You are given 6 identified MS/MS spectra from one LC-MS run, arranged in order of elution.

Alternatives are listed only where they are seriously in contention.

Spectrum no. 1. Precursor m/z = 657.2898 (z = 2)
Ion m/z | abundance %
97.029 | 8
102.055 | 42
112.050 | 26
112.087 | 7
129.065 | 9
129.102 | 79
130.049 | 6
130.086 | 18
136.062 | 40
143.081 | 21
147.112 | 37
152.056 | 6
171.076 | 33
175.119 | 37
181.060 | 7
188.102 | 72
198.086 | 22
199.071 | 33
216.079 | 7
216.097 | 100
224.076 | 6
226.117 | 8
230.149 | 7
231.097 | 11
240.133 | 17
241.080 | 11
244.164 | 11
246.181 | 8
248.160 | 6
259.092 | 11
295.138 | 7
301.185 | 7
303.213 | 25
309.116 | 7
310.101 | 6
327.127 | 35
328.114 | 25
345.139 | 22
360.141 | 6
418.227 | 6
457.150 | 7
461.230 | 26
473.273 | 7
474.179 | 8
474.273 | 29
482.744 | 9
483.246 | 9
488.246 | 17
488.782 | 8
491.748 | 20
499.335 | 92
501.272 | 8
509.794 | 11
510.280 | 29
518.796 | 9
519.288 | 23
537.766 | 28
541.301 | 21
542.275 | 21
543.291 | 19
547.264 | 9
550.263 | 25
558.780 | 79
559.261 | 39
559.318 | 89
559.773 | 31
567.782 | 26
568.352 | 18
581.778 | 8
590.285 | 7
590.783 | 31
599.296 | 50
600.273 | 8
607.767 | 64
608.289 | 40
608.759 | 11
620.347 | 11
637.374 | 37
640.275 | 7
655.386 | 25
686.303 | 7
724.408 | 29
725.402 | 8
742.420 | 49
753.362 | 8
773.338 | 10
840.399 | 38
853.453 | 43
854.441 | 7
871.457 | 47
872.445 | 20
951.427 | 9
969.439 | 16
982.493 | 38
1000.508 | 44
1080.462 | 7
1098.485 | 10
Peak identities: 147.112 is y1 | 303.213 is y2 | 499.335 is y4 | 753.362 is y6 | 840.399 is y7 | 969.439 is y8 | 1098.485 is y9 | 600.273 is y10²⁺ | 216.097 is b2 | 345.139 is b3 | 474.179 is b4 | 129.102 is y1-H2O | 130.086 is y1-NH3 | 568.352 is y5-H3PO4 | 655.386 is y6-H3PO4 | 742.420 is y7-H3PO4 | 871.457 is y8-H3PO4 | 951.427 is y8-H2O | 1000.508 is y9-H3PO4 | 1080.462 is y9-H2O | 198.086 is b2-H2O | 199.071 is b2-NH3 | 327.127 is b3-H2O | 328.114 is b3-NH3 | 457.150 is b4-NH3 | 188.102 is a2 | 360.141 is internal TEE | 102.055 is imm E | 112.087 is imm R-NH3
Rank 1: NTEESSS(ph)PVRK (98%)
Observed mass: 1312.565 Da
Order taken from the database: S6-S7, P8-V9

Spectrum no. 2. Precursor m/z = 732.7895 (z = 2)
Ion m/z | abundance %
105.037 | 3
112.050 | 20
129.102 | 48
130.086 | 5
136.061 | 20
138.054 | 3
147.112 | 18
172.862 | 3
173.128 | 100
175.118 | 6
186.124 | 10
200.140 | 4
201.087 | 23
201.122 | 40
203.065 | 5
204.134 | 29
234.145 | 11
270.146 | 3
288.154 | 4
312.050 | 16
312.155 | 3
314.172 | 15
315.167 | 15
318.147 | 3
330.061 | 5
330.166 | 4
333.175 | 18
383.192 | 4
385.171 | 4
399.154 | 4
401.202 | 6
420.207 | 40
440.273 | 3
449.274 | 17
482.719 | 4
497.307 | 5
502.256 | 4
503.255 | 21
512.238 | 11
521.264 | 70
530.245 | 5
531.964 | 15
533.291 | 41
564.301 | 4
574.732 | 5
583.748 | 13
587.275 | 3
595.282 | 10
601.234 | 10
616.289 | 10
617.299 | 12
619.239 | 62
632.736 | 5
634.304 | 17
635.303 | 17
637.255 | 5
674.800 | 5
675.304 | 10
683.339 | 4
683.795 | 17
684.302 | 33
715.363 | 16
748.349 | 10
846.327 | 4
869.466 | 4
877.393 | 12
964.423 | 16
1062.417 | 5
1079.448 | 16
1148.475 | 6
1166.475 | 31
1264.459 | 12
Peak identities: 147.112 is y1 | 234.145 is y2 | 449.274 is y4 | 564.301 is y5 | 846.327 is y7 | 1062.417 is y9 | 1264.459 is y11 | 632.736 is y11²⁺ | 201.122 is b2 | 288.154 is b3 | 129.102 is y1-H2O | 130.086 is y1-NH3 | 748.349 is y7-H3PO4 | 877.393 is y8-H3PO4 | 964.423 is y9-H3PO4 | 482.719 is y9-H3PO4²⁺ | 1079.448 is y10-H3PO4 | 1166.475 is y11-H3PO4 | 583.748 is y11-H3PO4²⁺ | 270.146 is b3-H2O | 385.171 is b4-H2O | 173.128 is a2 | 683.795 is prec-H3PO4²⁺
Rank 1: SLSDSES(ph)DDSKSK (98%)
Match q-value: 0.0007
Observed mass: 1463.564 Da
Order taken from the database: S1-L2, S5-E6, S7-D8, S10-K11

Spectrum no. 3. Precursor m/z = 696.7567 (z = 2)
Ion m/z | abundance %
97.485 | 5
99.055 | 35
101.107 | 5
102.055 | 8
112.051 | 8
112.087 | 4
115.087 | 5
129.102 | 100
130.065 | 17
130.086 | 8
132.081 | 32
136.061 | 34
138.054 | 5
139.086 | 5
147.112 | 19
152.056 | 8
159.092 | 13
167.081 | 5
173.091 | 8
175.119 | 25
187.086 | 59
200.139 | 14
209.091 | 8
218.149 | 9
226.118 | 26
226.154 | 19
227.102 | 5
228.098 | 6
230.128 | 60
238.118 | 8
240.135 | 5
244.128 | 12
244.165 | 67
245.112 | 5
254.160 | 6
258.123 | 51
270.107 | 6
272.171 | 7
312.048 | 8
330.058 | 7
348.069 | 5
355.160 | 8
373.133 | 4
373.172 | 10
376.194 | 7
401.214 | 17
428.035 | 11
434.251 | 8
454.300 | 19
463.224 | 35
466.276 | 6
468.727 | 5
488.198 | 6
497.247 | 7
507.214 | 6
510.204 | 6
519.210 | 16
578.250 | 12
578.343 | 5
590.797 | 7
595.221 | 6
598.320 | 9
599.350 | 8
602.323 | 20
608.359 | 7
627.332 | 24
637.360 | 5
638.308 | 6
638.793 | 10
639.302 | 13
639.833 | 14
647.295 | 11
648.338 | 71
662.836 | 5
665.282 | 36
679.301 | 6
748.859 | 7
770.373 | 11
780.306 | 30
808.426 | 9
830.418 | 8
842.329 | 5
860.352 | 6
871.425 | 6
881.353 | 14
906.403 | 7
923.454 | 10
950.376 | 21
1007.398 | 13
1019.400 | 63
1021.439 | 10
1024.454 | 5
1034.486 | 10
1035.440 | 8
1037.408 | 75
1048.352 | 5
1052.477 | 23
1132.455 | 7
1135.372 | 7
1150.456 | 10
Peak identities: 175.119 is y1 | 376.194 is y3 | 463.224 is y4 | 578.250 is y5 | 665.282 is y6 | 780.306 is y7 | 881.353 is y8 | 1048.352 is y9 | 1135.372 is y10 | 258.123 is b2 | 950.376 is y9-H3PO4 | 1037.408 is y10-H3PO4 | 519.210 is y10-H3PO4²⁺ | 230.128 is a2 | 112.087 is imm R-NH3 | 159.092 is imm W
Rank 1: AWSS(ph)TDSDSSNR (98%)
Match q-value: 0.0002
Observed mass: 1391.499 Da
Order taken from the database: A1-W2, S10-N11

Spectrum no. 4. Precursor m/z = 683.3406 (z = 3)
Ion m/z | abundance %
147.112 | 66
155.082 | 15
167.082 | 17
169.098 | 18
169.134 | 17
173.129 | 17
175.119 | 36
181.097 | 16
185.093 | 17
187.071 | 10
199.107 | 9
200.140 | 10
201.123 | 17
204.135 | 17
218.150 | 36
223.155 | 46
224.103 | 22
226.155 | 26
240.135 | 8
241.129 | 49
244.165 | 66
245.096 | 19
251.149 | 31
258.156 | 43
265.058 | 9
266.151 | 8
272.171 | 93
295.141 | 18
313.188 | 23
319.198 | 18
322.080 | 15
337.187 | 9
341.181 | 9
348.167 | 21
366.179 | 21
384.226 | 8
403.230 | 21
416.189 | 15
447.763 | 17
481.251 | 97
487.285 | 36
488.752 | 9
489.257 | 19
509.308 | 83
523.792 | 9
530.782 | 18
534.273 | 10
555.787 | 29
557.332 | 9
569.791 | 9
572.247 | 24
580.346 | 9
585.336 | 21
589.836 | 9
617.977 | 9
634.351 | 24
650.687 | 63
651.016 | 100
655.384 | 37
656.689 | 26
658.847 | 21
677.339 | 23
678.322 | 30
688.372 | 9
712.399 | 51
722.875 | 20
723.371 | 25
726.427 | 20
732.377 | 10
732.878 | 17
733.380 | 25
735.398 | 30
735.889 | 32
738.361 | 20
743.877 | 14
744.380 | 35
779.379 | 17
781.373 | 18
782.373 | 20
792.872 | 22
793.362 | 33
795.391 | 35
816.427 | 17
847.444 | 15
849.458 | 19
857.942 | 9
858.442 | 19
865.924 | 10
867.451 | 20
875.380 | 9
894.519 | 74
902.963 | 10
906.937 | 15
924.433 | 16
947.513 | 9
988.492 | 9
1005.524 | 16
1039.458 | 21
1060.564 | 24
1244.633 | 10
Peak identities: 147.112 is y1 | 218.150 is y2 | 319.198 is y3 | 487.285 is y5 | 655.384 is y7 | 712.399 is y8 | 849.458 is y9 | 1060.564 is y12 | 530.782 is y12²⁺ | 735.398 is y16²⁺ | 258.156 is b2 | 875.380 is b8 | 781.373 is b16²⁺ | 200.140 is y2-H2O | 201.123 is y2-NH3 | 241.129 is b2-NH3 | 481.251 is b5-H3PO4 | 947.513 is b10-H3PO4 | 732.377 is b16-H3PO4²⁺ | 816.427 is b18-H3PO4²⁺ | 906.937 is b19-H2O²⁺ | 650.687 is prec-H3PO4³⁺ | 677.339 is prec-H2O³⁺ | 240.135 is internal APA | 266.151 is internal PAP | 313.188 is internal QAL | 322.080 is internal PGS(ph) | 337.187 is internal PAPA | 341.181 is internal APAT | 651.016 is prec-H3PO4³⁺ M+1
Rank 1: TRPGS(ph)PQALGGPHGPAPATAK (98%)
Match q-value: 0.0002
Observed mass: 2047.000 Da
Order taken from the database: T1-R2, P3-S5, P6-A8, G10-P12, P15-A16, P17-A18

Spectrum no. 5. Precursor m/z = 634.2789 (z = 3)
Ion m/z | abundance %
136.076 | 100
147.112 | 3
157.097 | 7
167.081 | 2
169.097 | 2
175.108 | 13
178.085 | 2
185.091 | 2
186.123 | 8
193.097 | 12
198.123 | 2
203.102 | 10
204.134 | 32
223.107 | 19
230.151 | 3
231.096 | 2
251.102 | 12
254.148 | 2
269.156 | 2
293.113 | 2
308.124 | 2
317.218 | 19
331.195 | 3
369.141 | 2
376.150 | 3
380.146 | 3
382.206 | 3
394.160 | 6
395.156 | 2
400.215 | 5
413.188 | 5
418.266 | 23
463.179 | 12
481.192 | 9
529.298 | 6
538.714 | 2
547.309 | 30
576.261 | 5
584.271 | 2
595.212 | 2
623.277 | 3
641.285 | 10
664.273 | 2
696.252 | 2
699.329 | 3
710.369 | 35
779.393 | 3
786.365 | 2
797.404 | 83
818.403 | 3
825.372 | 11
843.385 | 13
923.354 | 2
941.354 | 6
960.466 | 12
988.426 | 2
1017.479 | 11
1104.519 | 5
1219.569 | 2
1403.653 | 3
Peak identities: 147.112 is y1 | 204.134 is y2 | 317.218 is y3 | 418.266 is y4 | 547.309 is y5 | 710.369 is y6 | 797.404 is y7 | 960.466 is y8 | 1017.479 is y9 | 1104.519 is y10 | 203.102 is b2 | 331.195 is b3 | 941.354 is b9 | 186.123 is y2-H2O | 529.298 is y5-H2O | 779.393 is y7-H2O | 185.091 is b2-H2O | 157.097 is b3-H2O²⁺ | 400.215 is b4-H3PO4 | 664.273 is b6-H2O | 699.329 is b7-H3PO4 | 786.365 is b8-H3PO4 | 843.385 is b9-H3PO4 | 923.354 is b9-H2O | 175.108 is a2 | 223.107 is internal YS-CO | 230.151 is internal TK | 231.096 is internal ET | 251.102 is internal YS | 293.113 is internal YE | 308.124 is internal SGY | 376.150 is internal YET-H2O | 380.146 is internal SYE | 394.160 is internal YET | 395.156 is internal SGYS | 481.192 is internal SYET | 136.076 is imm Y
Rank 1: TTKS(ph)PSDSGYSYETIGK (95%)
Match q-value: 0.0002
Observed mass: 1899.815 Da
Order taken from the database: S4-D7

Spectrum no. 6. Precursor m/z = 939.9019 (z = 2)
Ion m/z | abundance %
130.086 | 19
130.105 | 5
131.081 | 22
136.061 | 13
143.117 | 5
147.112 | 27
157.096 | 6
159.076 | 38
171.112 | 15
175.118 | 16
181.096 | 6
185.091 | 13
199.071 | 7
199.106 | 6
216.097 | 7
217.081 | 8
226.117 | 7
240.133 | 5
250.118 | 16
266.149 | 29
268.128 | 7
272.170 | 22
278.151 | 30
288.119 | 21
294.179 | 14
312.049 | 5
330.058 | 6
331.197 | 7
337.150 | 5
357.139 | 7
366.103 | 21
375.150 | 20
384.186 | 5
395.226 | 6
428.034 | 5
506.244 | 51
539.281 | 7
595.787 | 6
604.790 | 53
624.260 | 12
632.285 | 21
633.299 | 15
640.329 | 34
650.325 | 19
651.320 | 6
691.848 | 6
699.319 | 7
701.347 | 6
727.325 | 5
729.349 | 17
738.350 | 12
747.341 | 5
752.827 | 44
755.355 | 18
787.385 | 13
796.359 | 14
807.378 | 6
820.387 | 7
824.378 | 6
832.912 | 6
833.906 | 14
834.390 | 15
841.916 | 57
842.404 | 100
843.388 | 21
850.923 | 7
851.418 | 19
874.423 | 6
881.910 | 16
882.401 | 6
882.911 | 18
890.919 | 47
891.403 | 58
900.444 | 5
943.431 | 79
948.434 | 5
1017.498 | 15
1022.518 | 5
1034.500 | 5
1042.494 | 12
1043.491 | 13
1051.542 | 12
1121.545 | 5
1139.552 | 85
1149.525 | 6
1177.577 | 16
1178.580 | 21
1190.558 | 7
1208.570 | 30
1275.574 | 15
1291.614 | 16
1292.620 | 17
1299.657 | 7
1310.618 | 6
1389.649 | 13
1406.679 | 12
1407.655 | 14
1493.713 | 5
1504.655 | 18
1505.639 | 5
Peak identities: 147.112 is y1 | 294.179 is y2 | 395.226 is y3 | 539.281 is y5 | 640.329 is y6 | 755.355 is y7 | 943.431 is y9 | 1042.494 is y10 | 1139.552 is y11 | 1504.655 is y14 | 752.827 is y14²⁺ | 159.076 is b2 | 288.119 is b3 | 375.150 is b4 | 130.086 is y1-NH3 | 824.378 is y8-H2O | 1121.545 is y11-H2O | 1208.570 is y12-H3PO4 | 604.790 is y12-H3PO4²⁺ | 1406.679 is y14-H3PO4 | 1493.713 is y15-H3PO4 | 357.139 is b4-H2O | 131.081 is a2 | 890.919 is prec-H3PO4²⁺ | 157.096 is internal SP-CO | 171.112 is internal PT-CO | 181.096 is internal PT-H2O | 185.091 is internal SP | 199.071 is internal ES-H2O | 199.106 is internal PT | 217.081 is internal ES | 366.103 is internal PTS(ph) | 1043.491 is y10 M+1
Rank 1: SAESPTS(ph)PVTSDTGSTFK (99%)
Observed mass: 1877.789 Da
Order taken from the database: S1-A2, P5-S7, T10-S11, G14-S15

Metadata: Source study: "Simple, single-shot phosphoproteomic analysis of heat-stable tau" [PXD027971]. Organisms in this study: Macaca mulatta and Rattus norvegicus. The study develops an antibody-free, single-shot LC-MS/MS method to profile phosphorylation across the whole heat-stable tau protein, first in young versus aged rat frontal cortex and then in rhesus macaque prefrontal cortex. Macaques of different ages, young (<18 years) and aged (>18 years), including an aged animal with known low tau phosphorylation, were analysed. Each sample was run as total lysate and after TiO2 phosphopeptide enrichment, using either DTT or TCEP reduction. Proteolysis was carried out with trypsin. Data acquired on Q Exactive.